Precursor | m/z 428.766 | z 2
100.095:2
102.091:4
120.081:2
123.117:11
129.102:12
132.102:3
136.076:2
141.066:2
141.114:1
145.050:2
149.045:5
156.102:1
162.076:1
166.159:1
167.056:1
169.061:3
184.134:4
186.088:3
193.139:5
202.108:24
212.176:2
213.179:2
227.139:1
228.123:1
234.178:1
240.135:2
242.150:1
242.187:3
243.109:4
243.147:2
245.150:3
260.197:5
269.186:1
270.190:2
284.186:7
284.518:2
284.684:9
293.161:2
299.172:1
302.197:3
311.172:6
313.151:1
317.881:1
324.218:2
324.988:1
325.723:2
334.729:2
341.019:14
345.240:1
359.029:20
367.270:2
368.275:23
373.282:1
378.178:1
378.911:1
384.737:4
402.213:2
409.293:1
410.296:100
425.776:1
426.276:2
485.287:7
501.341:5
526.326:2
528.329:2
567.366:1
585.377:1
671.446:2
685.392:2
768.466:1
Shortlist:
1) ANGIGALKL	90%
Modifications: none | Molecular formula: C38H69N11O11 | Intensity explained: 10% | Backbone bonds with an ion: 6 of 8 | From protein: Phosphoacetylglucosamine mutase (PGM3, O95394) | Residues: 213-221 | Taxon: Homo sapiens | Observed mass: 855.517 Da | Order taken from the database: A1-N2, G5-A6
Assigned peaks: y1 = 132.102; b2-NH3 = 169.061; b2 = 186.088; y2-H2O = 242.187; b3 = 243.109; y2 = 260.197; y3 = 373.282; y8-NH3++ = 384.737; y5 = 501.341; y7 = 671.446; y8-NH3 = 768.466

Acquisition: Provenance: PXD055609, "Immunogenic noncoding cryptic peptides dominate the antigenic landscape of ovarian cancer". Taxonomy: Homo sapiens. Sample conditions: clinical group: metastatic ovarian cancer; extract: HLA class I immunopeptidome. Protease digestion: not performed. The mass spectrometer used was Orbitrap Eclipse, with HCD as the fragmentation method.